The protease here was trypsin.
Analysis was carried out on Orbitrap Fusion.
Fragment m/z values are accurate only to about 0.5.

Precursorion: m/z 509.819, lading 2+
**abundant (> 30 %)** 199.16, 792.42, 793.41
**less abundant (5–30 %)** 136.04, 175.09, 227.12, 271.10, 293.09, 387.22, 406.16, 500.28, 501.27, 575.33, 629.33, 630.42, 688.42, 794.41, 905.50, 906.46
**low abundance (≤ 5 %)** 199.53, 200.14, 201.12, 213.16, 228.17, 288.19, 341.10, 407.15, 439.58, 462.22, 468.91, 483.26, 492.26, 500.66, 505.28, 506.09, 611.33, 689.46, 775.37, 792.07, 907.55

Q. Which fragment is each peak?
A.
175.09 y1
288.19 y2
387.22 y3
500.28 y4
629.33 y5
792.42 y6
905.50 y7
227.12 b2
271.10 y2-NH3
483.26 y4-NH3
611.33 y5-H2O
775.37 y6-NH3
199.16 a2
136.04 Imm-Y
630.42 y5 iso1
793.41 y6 iso1

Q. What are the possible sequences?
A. IIYELVLR (confidence 0.99)

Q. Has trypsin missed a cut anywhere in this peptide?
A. None.